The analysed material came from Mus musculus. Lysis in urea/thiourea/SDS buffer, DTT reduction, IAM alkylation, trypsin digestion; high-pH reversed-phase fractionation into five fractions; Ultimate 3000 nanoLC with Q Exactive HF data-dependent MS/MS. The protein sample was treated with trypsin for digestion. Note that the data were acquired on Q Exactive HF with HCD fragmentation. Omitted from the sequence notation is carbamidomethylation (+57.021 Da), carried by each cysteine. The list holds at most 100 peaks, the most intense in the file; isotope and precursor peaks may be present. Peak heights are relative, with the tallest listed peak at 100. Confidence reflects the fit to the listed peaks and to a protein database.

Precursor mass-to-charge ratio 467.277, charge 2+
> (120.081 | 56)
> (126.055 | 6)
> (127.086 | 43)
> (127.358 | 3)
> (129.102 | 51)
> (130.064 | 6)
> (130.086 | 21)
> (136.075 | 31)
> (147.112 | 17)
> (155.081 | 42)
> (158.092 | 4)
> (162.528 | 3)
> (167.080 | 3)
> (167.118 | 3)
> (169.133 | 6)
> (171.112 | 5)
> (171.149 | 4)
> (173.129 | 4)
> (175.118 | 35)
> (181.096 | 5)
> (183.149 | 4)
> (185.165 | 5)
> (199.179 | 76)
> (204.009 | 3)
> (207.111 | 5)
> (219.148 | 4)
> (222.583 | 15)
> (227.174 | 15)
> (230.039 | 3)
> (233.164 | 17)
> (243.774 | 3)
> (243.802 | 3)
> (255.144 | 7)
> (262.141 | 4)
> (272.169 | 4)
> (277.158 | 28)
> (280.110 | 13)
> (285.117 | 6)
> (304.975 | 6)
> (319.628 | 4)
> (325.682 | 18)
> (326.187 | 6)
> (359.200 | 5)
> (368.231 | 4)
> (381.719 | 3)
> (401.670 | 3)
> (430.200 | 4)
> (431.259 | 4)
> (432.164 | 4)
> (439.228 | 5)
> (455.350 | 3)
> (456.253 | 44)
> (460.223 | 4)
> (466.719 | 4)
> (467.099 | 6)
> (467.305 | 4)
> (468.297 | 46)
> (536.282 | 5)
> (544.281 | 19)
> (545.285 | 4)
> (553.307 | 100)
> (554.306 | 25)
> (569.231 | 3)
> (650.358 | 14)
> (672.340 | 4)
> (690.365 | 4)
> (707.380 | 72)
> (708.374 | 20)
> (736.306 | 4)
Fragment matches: 127.09 int. GP-CO | 155.08 int. GP | 158.09 y1-NH3 | 171.11 int. LG | 175.12 y1 | 199.18 a2 | 227.17 b2 | 277.16 y5^2 | 325.68 y6^2 | 326.19 y6^2 iso1 | 359.20 y3 | 439.23 y4-NH3 | 456.25 y4 | 536.28 y5-NH3 | 553.31 y5 | 554.31 y5 iso1 | 650.36 y6 | 707.38 y7
First choice: LLGPPPPSR (prob. 0.99)
Molecular formula: C43H72N12O11 | Share of listed intensity explained: 54% | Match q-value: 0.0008 | From protein: Serine/threonine-protein phosphatase 1 regulatory subunit 10 (Ppp1r10, Q80W00) | Protein positions: 666-674 | Taxon: Mus musculus | Observed mass: 932.539 Da | Order not shown by the fragments: P7-S8